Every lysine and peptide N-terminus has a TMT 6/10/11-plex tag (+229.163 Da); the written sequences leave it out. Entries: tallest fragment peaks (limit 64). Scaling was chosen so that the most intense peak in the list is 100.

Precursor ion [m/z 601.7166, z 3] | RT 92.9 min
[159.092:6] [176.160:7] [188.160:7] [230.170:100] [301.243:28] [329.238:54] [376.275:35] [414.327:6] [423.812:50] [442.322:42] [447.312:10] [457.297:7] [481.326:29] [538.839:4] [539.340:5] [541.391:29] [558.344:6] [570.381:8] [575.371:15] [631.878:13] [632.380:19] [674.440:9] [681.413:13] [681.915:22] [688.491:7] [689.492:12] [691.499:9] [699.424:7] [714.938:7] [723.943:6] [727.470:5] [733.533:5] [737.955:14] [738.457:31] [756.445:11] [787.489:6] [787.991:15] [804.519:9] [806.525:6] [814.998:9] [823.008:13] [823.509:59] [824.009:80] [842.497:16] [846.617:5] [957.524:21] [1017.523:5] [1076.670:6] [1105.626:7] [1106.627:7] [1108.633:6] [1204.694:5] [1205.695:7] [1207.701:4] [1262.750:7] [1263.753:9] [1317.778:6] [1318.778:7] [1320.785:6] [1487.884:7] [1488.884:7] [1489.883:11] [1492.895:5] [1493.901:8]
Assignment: VIVWDDLKK
Confidence in the match: 99%
Alternatives: none close
Modifications: only the fixed ones
Elemental formula: C77[13C]12H146N15[15N]3O20
Theoretical neutral mass: 1802.1274 Da
Explained intensity: 54%
Backbone bonds with an ion: 8 of 8
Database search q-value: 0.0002
Protein match: LD32381p (Dmel\CG11975, Q9VHJ2)
Residues: 82-90
Protein's organism: Drosophila melanogaster
Order not fixed by the main ion series: none
Peak annotations: {"cleaved tag": 230.170, "b1": 329.238, "y3++": 423.812, "b2": 442.322, "y1": 376.275, "y4++": 481.326, "b3": 541.391, "a1": 301.243, "y7++ isotope": 681.915, "b6": 957.524, "y6++ isotope": 632.380, "b5": 842.497, "y8++": 737.955, "y7++": 681.413, "y6++": 631.878, "y6 isotope": 1263.753, "y6": 1262.750, "a2": 414.327, "y5": 1076.670, "Imm-W": 159.092, "y5++ isotope": 539.340, "y2": 733.533, "b4": 727.470, "y3": 846.617, "y5++": 538.839}

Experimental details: Sample origin: Drosophila melanogaster. Conditions of this sample: run type: fraction series; strain: w1118; material: thorax (skeletal muscle), male; mixed conditions: age 1 week and 8 weeks; fraction: 9. The peptides come from proteins digested with trypsin. Which instrument and fragmentation? Orbitrap Fusion and HCD.